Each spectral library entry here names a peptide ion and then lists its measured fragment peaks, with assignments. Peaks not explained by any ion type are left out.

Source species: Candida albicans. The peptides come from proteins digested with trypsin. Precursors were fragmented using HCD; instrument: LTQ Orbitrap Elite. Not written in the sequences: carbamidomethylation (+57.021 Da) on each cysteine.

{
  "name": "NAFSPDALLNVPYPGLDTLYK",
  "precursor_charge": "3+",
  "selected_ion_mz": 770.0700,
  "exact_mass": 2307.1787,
  "MZ": [136.076, 120.082, 906.499, 1166.617, 158.093, 186.088, 383.194, 284.126, 129.103, 333.158, 816.394, 147.114, 453.753, 597.326, 397.213, 310.179, 524.311, 268.168, 703.305, 799.369, 809.445, 1069.570, 130.087],
  "intensity": [100, 78, 74, 62, 34, 28, 24, 19, 18, 18, 18, 16, 15, 13, 12, 12, 11, 10, 10, 10, 9, 9, 9],
  "ann": ["imm(Y)", "imm(F)", "y8", "y10", "a2", "b2", "internal-PGLD", "internal-PDA", "y1-18", "b3", "b8", "y1", "y8^2", "internal-PGLDTL", "internal-PDAL", "y2", "y4", "internal-PGL", "b7", "b8-17", "y7", "y9", "y1-17"]
}
Assignment confidence: very high

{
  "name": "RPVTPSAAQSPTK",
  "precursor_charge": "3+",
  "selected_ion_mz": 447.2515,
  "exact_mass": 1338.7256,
  "MZ": [454.280, 345.216, 631.350, 436.270, 129.103, 147.114, 353.232, 432.249, 620.353, 789.414, 702.383, 426.284, 101.072, 543.283, 130.087, 638.367, 254.162, 560.306, 709.403, 248.161, 681.409, 386.206, 325.237],
  "intensity": [100, 76, 67, 59, 56, 52, 52, 49, 41, 37, 35, 32, 28, 27, 24, 23, 23, 22, 22, 20, 18, 16, 15],
  "ann": ["b4", "y3", "y6", "b4-18", "y1-18", "y1", "b3", "y4", "b6-18", "y8", "y7", "a4", "imm(Q)", "y5-17", "y1-17", "b6", "b2", "y5", "b7", "y2", "a7", "y8-18^2", "a3"]
}
Assignment confidence: very high

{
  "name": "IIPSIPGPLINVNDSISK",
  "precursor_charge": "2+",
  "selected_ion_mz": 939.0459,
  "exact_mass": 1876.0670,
  "MZ": [1353.746, 280.167, 677.376, 298.178, 199.182, 227.177, 147.114, 129.103, 876.446, 130.087, 365.221, 393.252, 234.146, 478.304, 989.531, 411.264, 1199.675, 1256.692],
  "intensity": [100, 73, 55, 30, 27, 24, 23, 22, 20, 17, 16, 14, 13, 13, 12, 12, 10, 10],
  "ann": ["y13", "internal-IPS-18", "y13^2", "internal-IPS", "a2", "b2", "y1", "y1-18", "y8", "y1-17", "internal-IPGP", "b4-18", "y2", "internal-PGPLI", "y9", "b4", "y11", "y12"]
}
Assignment confidence: very high

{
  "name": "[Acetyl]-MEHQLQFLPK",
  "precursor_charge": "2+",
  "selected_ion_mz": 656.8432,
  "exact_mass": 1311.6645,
  "MZ": [244.167, 110.072, 809.365, 568.222, 120.082, 129.103, 147.114, 681.305, 956.434, 226.156, 440.163, 267.110, 102.056, 130.087, 266.126, 357.252, 249.099, 873.525, 146.064, 101.072, 389.220, 505.795, 745.464, 174.060, 1069.516, 104.054, 242.152, 395.169, 412.168, 101.108, 928.440, 939.409, 370.210, 632.382, 540.226, 781.370, 377.158, 517.277, 792.339, 507.267, 504.323, 261.160, 1011.589, 1010.581, 211.146],
  "intensity": [100, 39, 33, 32, 28, 25, 25, 22, 21, 20, 17, 8, 8, 7, 7, 6, 6, 6, 6, 6, 6, 5, 5, 5, 4, 4, 4, 4, 4, 4, 4, 3, 3, 3, 3, 3, 3, 3, 3, 2, 2, 2, 2, 2, 2],
  "ann": ["y2", "imm(H)", "b6", "b4", "imm(F)", "y1-18", "y1", "b5", "b7", "y2-18", "b3", "internal-EH", "imm(E)", "y1-17", "internal-HQ", "y3", "internal-EH-18", "y7", "a1", "imm(Q)", "internal-LQF", "y8^2", "y6", "b1", "b8", "imm(M)", "internal-QL", "internal-EHQ", "a3", "imm(K)", "a7", "b7-17", "internal-QLQ", "y5", "a4", "a6", "internal-EHQ-18", "internal-QLQF", "b6-17", "internal-HQLQ", "y4", "internal-FL", "y8 isotope", "y8", "internal-LP"]
}
Assignment confidence: very high

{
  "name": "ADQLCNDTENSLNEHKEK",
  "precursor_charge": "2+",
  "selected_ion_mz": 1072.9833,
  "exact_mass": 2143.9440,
  "MZ": [315.132, 101.072, 1064.476, 541.312, 428.216, 1717.759, 784.400, 1557.721, 1328.654, 404.253, 859.383, 187.072, 971.442, 1098.564, 1443.675, 984.518, 916.418, 244.094, 266.163, 1063.977, 390.110, 1227.605, 129.103, 670.359, 897.487, 110.072, 133.044, 1700.722, 258.146, 1540.694, 276.158, 915.918, 588.247, 400.221, 242.151, 214.156, 907.415, 1830.844, 287.136, 1426.662, 817.319, 357.180, 970.940, 503.193, 274.124, 159.077, 1081.524, 275.082],
  "intensity": [100, 61, 38, 30, 29, 28, 24, 23, 23, 22, 20, 20, 19, 18, 17, 16, 15, 15, 15, 13, 11, 11, 11, 11, 11, 10, 10, 10, 10, 10, 10, 9, 9, 8, 8, 7, 6, 6, 6, 6, 6, 6, 6, 6, 5, 5, 5, 5],
  "ann": ["b3", "imm(Q)", "p-17^2", "y4", "b4", "y14", "y6", "y13", "y11", "y3", "y14^2", "b2", "y16-17^2", "y9", "y12", "y8", "y15^2 isotope", "internal-DQ", "internal-HK", "p-18^2", "internal-CND", "y10", "y1-18", "y5", "y7", "imm(H)", "imm(C(cam))", "y14-17", "y2-18", "y13-17", "y2", "y15^2", "b5", "a4", "internal-QL", "internal-QL-28", "y15-17^2", "y15", "a3", "y12-17", "b7", "internal-DQL", "y16-18^2", "internal-LCND", "internal-LC", "a2", "y9-17", "internal-CN"]
}
Assignment confidence: very high

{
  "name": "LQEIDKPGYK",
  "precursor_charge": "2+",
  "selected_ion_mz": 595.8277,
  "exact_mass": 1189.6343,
  "MZ": [136.077, 464.253, 129.103, 949.506, 242.151, 147.114, 530.777, 225.125, 130.087, 592.351, 820.463, 530.282, 318.146, 931.492, 310.178, 102.056, 367.201],
  "intensity": [100, 95, 62, 58, 56, 37, 36, 33, 31, 29, 25, 23, 16, 13, 11, 10, 10],
  "ann": ["imm(Y)", "y4", "y1-18", "y8", "b2", "y1", "y9-17^2", "b2-17", "y1-17", "y5", "y7", "y9-18^2", "internal-PGY", "y8-18", "y2", "imm(E)", "y3"]
}
Assignment confidence: very high